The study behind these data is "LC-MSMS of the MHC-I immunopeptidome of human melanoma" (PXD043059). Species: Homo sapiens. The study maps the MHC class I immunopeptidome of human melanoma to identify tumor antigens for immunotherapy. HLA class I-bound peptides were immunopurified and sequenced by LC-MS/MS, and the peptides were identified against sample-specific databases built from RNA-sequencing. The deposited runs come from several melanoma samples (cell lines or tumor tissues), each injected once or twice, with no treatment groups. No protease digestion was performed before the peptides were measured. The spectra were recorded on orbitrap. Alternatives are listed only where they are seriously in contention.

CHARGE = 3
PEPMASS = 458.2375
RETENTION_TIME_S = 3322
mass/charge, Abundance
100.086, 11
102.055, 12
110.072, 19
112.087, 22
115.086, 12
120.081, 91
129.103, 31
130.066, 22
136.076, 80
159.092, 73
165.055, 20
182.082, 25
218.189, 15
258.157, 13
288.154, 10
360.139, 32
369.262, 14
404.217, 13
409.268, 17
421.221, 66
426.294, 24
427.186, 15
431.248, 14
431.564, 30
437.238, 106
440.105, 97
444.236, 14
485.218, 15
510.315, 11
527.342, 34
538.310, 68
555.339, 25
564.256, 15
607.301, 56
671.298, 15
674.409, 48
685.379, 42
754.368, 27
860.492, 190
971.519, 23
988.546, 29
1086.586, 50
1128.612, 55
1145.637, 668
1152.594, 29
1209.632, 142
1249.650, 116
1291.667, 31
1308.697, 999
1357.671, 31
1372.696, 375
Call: RLREFWM(ox)RY 90%
Theoretical neutral mass: 1371.6870 Da | Precursor error: +2.7 ppm | Protein's organism: Homo sapiens | Observed mass: 1371.691 Da
Fragment assignments: 102.055 immonium E, 112.087 immonium R-NH3, 120.081 immonium F, 136.076 immonium Y, 159.092 immonium W, 182.082 y1, 409.268 b3-NH3, 421.221 y3-CH4SO, 426.294 b3, 485.218 y3, 527.342 a4, 538.310 b4-NH3, 555.339 b4, 607.301 y4-CH4SO, 671.298 y4, 685.379 b5-NH3, 754.368 y5-CH4SO, 971.519 b7-CH4SO, 1152.594 y8-CH4SO, 1372.696 parent